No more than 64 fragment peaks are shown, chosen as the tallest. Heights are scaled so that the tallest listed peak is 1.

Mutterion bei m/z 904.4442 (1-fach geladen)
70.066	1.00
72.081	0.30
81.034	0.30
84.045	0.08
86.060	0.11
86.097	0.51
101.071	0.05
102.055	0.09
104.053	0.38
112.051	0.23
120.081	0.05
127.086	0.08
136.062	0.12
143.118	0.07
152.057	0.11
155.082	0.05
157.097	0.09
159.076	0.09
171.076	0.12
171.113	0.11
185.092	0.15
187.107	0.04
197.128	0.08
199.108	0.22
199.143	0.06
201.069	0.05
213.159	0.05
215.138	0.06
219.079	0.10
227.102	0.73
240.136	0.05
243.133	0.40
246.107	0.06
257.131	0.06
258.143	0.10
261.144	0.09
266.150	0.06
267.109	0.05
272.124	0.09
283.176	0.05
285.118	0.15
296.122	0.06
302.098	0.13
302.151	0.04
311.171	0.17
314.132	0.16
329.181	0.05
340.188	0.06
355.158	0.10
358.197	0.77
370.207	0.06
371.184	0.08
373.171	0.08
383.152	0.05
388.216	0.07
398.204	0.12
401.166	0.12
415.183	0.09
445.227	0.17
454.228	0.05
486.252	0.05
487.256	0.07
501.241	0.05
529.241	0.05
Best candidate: GLMSASPEL
Confidence: 99%
Competing matches: none in contention
Chemical formula: C38H65N9O14S
Precursor mass error: -0.3 ppm
Share of listed intensity explained: 44%
Marked peaks:
mz,ion
261.144,y2
358.197,y3
445.227,y4
171.113,b2
302.151,b3
243.133,y2-H2O
340.188,y3-H2O
529.241,b6-H2O
143.118,a2
246.107,internal-SAS
296.122,internal-SPE-H2O
314.132,internal-SPE
70.066,imm P
84.045,imm E-H2O
86.097,imm L/I
102.055,imm E
104.053,imm M

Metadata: The sample analysed here came from Homo sapiens. No protease step here; the peptides were measured undigested. Instrument for these spectra: Q Exactive HF.